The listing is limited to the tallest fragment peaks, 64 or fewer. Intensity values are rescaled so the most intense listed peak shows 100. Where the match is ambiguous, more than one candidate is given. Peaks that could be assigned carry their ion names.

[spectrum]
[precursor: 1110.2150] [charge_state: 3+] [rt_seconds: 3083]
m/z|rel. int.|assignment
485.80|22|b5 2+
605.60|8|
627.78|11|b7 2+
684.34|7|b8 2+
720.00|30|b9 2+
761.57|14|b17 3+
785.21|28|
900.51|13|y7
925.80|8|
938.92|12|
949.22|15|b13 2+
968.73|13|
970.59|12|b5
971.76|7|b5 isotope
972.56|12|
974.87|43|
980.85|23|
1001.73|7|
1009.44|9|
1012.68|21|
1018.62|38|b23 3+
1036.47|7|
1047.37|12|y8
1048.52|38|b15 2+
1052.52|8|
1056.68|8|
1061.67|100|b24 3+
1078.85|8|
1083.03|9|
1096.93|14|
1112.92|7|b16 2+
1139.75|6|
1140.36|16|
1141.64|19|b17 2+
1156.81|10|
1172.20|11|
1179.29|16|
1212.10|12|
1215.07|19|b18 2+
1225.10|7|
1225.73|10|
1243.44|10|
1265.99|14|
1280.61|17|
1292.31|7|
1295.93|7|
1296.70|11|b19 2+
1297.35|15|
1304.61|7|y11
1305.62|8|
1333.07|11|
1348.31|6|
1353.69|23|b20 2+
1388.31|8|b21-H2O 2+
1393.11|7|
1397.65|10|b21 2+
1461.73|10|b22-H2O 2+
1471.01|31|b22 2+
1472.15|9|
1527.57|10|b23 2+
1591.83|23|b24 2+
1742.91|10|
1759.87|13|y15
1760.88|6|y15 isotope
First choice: (+229.16)-GNK(+229.16)PDFHLAMPTEQAEGFYNSFLEQ (0.99)
Modified residues: a TMT 6/10/11-plex tag on the N-terminus and a TMT 6/10/11-plex tag on K3 | Molecular formula: C145[13C]8H224N34[15N]2O45S | Precursor error: -1.3 ppm | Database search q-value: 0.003 | Taxon: Homo sapiens | Observed mass: 3327.623 Da | Stretches of unproven order: G1-D5, F6-H7, P11-E13

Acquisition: In terms of species, the sample is from Homo sapiens. Sample details: material: cell line lysate. Digest: trypsin. Instrument = Orbitrap Fusion; fragmentation = CID. MS2 resolution: low (0.5 m/z tolerance).